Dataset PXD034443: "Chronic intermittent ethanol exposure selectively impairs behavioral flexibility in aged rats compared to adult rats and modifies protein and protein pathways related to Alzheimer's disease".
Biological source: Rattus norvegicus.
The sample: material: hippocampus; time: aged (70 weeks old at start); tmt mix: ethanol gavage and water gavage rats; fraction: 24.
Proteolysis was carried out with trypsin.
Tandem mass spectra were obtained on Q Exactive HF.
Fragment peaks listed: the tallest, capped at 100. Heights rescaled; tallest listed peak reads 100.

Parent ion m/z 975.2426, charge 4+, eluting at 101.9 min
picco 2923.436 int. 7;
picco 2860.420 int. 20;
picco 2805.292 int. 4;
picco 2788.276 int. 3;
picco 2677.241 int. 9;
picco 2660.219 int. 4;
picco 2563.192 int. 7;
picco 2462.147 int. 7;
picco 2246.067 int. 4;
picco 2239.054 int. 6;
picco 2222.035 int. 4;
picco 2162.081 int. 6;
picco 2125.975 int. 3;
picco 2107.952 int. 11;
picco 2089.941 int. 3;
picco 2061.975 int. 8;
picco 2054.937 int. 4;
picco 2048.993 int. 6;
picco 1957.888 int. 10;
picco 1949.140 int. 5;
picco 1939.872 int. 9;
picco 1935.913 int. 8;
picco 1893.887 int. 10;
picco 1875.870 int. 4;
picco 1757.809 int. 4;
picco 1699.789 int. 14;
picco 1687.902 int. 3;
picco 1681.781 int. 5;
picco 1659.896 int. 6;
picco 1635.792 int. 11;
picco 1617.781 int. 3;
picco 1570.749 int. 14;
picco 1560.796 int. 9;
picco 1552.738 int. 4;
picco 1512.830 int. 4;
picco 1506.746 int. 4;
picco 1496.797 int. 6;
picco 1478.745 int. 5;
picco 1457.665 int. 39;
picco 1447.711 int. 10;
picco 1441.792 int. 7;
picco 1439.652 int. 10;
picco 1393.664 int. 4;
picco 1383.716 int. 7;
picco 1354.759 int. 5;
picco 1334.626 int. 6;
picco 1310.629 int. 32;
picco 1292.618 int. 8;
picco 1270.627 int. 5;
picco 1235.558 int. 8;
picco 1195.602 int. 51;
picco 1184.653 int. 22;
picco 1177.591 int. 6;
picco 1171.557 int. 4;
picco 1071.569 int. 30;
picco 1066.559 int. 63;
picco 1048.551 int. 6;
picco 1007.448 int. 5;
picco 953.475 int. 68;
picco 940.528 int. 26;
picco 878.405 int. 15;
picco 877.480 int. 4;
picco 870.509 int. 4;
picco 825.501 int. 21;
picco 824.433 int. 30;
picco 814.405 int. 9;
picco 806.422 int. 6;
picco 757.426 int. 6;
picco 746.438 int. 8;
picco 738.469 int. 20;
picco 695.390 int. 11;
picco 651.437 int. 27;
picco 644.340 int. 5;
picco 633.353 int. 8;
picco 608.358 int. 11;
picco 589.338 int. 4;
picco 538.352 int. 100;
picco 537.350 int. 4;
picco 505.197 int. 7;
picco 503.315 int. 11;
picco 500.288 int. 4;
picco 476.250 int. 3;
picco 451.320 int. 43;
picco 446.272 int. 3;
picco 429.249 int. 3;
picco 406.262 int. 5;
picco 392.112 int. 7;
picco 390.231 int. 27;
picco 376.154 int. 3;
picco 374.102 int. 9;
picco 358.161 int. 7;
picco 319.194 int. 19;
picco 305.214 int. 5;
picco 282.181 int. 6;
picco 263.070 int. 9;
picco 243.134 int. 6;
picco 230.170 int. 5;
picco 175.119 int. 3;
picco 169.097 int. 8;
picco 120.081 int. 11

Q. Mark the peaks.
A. 451.320 -> y1 +K[TMTpro]; 538.352 -> y2 +S; 651.437 -> y3 +I; 738.469 -> y4 +S; 825.501 -> y5 +S; 940.528 -> y6 +D; 1071.569 -> y7 +M; 1184.653 -> y8 +I; 1354.759 -> y10 +GI; 1441.792 -> y11 +S; 1512.830 -> y12 +A; 1659.896 -> y13 +F; 406.262 -> b1 +[TMTpro]-T; 608.358 -> b3 +TT; 695.390 -> b4 +S; 824.433 -> b5 +E; 953.475 -> b6 +E; 1066.559 -> b7 +L; 1195.602 -> b8 +E; 1310.629 -> b9 +D; 1457.665 -> b10 +M[Oxidation]; 1570.749 -> b11 +L; 1699.789 -> b12 +E; 1957.888 -> b15 +SGN; 2054.937 -> b16 +P; 2125.975 -> b17 +A; 2239.054 -> b18 +I; 806.422 -> b5-H2O; 1048.551 -> b7-H2O; 1177.591 -> b8-H2O; 1292.618 -> b9-H2O; 1393.664 -> b10-CH4SO; 1439.652 -> b10-H2O; 1506.746 -> b11-CH4SO; 1552.738 -> b11-H2O; 1635.792 -> b12-CH4SO; 1681.781 -> b12-H2O; 1893.887 -> b15-CH4SO; 1939.872 -> b15-H2O; 2061.975 -> b17-CH4SO; 2107.952 -> b17-H2O; 2222.035 -> b18-NH3; 169.097 -> int(PA); 243.134 -> int(EL); 263.070 -> int(DM[Oxidation]); 282.181 -> int(PAI); 358.161 -> int(LED); 374.102 -> int(EDM[Oxidation]-H2O); 376.154 -> int(DM[Oxidation]L); 392.112 -> int(EDM[Oxidation]); 429.249 -> int(PAIF); 500.288 -> int(PAIFA); 505.197 -> int(LEDM[Oxidation]); 120.081 -> F immonium; 305.214 -> tag ion

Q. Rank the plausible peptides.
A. [TMTpro]-TTTSEELEDM[Oxidation]LESGNPAIFASGIIMDSSISK[TMTpro] [near certain, 99%]

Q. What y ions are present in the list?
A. y1, y2, y3, y4, y5, y6, y7, y8, y10, y11, y12 and y13.

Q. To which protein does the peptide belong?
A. Syntaxin-1A (Stx1a, P32851), residues 159 to 189.

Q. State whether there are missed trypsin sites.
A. No site was missed.